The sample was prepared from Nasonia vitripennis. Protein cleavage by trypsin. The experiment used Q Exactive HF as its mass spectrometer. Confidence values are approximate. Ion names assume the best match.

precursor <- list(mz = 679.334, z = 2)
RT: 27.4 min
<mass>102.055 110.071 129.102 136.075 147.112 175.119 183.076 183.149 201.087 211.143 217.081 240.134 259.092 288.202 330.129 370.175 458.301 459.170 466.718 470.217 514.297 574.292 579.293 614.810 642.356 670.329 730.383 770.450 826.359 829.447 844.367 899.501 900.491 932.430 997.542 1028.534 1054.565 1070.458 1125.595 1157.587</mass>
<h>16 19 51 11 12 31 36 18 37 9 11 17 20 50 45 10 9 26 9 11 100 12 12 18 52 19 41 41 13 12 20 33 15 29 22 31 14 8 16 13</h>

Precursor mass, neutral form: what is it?
The neutral mass is 1356.653 Da, from (m/z − 1.00728) × 2.

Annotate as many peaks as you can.
175.119 y1 +R | 288.202 y2 +L | 514.297 y4 +PE | 642.356 y5 +Q | 770.450 y6 +K | 899.501 y7 +E | 1028.534 y8 +E | 1157.587 y9 +E | 579.293 y9^2 | 614.810 y10^2 +A | 201.087 b2 +[Acetyl]-SA | 330.129 b3 +E | 459.170 b4 +E | 844.367 b7 +EKQ | 1070.458 b9 +PE | 183.076 b2-H2O | 826.359 b7-H2O | 102.055 a1 | 670.329 p-H2O^2 | 259.092 internal EE

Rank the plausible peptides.
[Acetyl]-SAEEEKQPELR [very strong, 99%]

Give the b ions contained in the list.
b2, b3, b4, b7 and b9.